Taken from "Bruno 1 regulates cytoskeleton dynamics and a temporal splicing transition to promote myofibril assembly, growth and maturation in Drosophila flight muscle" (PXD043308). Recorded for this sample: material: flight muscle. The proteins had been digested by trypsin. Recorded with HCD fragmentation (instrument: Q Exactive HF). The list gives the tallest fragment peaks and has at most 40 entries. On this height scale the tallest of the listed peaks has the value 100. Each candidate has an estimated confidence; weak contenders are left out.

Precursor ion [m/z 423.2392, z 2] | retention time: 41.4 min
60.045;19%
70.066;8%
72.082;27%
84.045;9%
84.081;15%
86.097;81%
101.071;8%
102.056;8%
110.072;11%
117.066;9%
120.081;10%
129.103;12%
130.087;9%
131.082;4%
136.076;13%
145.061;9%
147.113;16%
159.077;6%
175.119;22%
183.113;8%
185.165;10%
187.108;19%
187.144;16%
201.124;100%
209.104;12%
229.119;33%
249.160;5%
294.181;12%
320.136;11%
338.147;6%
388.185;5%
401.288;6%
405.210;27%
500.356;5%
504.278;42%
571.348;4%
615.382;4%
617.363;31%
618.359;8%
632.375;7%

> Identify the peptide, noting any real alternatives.
DLLVTER
Est. probability: 95%

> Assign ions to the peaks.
{"72.08": "V immonium", "84.05": "E-H2O immonium", "86.10": "L/I immonium", "102.06": "E immonium", "175.12": "y1", "201.12": "a2", "229.12": "b2", "388.19": "y3-NH3", "405.21": "y3", "504.28": "y4", "617.36": "y5"}